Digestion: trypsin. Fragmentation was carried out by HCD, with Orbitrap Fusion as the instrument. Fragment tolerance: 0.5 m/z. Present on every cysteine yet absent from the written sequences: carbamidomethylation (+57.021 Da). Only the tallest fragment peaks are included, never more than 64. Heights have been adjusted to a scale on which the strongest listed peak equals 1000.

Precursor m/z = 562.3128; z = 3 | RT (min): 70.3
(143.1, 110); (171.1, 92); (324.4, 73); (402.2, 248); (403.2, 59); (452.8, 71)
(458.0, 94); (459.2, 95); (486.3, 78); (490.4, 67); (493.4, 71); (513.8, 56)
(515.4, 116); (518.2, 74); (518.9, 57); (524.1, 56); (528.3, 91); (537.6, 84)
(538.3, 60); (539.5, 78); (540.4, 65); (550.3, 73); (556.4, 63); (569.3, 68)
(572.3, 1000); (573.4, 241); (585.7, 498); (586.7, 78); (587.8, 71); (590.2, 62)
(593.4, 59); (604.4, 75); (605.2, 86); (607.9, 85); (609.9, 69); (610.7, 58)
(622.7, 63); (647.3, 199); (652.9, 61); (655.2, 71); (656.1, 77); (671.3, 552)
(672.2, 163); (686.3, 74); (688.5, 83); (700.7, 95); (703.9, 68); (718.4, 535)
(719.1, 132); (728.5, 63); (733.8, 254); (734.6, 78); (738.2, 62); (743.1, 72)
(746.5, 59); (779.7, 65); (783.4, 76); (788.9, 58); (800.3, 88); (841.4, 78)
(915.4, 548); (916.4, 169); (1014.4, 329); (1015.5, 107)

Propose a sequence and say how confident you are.
KVNTIDEDVVGILNR (confidence 0.99)

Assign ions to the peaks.
402.2 -> y3+, 515.4 -> y4+, 572.3 -> y5+, 800.3 -> b7+, 915.4 -> b8+, 458.0 -> b8++, 585.7 -> b11++, 538.3 -> b5-H2O+, 783.4 -> b7-NH3+, 528.3 -> a5+, 671.3 -> b6+ or y6+, 1014.4 -> y9+ or b9+, 403.2 -> y3+ 13C, 573.4 -> y5+ 13C, 916.4 -> b8+ 13C

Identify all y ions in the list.
y3, y4 and y5.